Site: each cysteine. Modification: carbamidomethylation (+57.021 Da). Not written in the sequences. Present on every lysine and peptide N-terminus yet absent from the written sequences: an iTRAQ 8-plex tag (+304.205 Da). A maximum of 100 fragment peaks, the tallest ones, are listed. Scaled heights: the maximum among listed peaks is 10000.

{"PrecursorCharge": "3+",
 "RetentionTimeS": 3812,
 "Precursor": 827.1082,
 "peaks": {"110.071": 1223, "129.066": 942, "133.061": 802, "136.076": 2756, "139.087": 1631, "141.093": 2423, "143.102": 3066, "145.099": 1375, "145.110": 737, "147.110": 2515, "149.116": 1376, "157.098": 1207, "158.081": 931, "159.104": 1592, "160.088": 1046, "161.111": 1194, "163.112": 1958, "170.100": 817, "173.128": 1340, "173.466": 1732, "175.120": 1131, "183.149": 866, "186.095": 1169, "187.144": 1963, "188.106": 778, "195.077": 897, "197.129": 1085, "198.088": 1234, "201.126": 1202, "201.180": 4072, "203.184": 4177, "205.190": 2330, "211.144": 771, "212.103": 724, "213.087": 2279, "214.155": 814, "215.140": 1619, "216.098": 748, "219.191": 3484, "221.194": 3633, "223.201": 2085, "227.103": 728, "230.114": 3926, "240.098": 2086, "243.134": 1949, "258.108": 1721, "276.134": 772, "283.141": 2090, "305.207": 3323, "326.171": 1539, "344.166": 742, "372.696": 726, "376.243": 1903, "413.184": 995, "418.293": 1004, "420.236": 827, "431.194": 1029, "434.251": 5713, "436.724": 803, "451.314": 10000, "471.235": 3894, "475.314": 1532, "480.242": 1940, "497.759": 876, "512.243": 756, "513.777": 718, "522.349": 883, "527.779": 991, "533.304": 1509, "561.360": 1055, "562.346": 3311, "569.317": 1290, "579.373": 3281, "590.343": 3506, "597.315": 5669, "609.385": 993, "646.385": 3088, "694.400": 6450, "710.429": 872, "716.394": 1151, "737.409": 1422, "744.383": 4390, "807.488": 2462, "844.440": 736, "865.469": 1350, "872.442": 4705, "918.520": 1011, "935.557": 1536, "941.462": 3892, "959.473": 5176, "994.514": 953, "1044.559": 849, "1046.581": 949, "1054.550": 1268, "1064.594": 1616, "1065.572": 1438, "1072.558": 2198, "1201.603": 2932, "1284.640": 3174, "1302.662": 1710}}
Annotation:
ion	m/z
Imm-Y	136.076
b1	434.251
y1	451.314
y2-H2O	561.360
y2-NH3	562.346
a2	569.317
y2	579.373
b2	597.315
y3	694.400
a3	716.394
b3	744.383
y4	807.488
b4	872.442
y5-NH3	918.520
y5	935.557
b5-H2O	941.462
b5	959.473
a6	1044.559
y6-H2O	1046.581
b6-H2O	1054.550
y6	1064.594
b6	1072.558
b7	1201.603
b8-H2O	1284.640
b8	1302.662
Candidate: EYFQSLETIEQIDQK
Match confidence: 0.99
Not ruled out: none close
PTMs: only the fixed ones
Chemical formula: C97[13C]14H175N25[15N]2O36
Mass error: -3.1 ppm
Share of listed intensity explained: 40%
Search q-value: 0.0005
Order taken from the database: none

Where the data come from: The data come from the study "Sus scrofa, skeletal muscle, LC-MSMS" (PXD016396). Taxon: Sus scrofa domesticus. Sample conditions: run type: fraction series; strain: Duroc x Landrace x Large White crossbred; material: longissimus dorsi skeletal muscle; multiplexed diets: control (1.31% lysine), lysine deficiency (0.83% lysine), lysine rescue, pooled reference; fraction: 10. The protein sample was treated with trypsin for digestion. Instrument: Orbitrap Fusion; fragmentation: HCD.